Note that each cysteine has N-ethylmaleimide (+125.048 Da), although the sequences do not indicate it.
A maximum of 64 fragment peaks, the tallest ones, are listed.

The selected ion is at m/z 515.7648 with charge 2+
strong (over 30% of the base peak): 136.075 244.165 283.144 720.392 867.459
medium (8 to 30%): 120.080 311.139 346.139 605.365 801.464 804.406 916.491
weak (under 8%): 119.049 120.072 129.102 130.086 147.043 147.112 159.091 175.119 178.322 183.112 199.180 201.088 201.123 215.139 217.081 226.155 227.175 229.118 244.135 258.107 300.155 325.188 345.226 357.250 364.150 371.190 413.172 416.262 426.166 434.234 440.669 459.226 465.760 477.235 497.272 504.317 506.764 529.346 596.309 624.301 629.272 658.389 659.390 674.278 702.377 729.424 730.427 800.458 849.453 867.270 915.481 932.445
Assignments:
* 120.080 = immonium F
* 129.102 = y1-H2O
* 130.086 = y1-NH3
* 136.075 = immonium Y
* 147.112 = y1
* 217.081 = DT internal
* 226.155 = y2-H2O
* 244.165 = y2
* 283.144 = a2
* 311.139 = b2
* 346.139 = FDT-H2O internal
* 357.250 = y3
* 364.150 = FDT internal
* 426.166 = b3
* 434.234 = y7 2+
* 477.235 = DTFL internal
* 504.317 = y4
* 506.764 = precursor-H2O 2+
* 605.365 = y5
* 674.278 = b5
* 702.377 = y6-H2O
* 720.392 = y6
* 849.453 = y7-H2O
* 867.459 = y7
What it could be: {"YFDTFLPK": 0.99}
Modifications: none
Formula: C52H71N9O13
Calculated mass: 1029.5171 Da
Error: -2.0 ppm
Bond coverage: 7 of 7
Specificity: one end was not made by the enzyme
Order not fixed by the main ion series: none

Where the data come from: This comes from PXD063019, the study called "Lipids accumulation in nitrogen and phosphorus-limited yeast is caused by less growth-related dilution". The study covers Yarrowia lipolytica and Rhodotorula toruloides. For digestion, trypsin was used. Fragment ions were generated by HCD.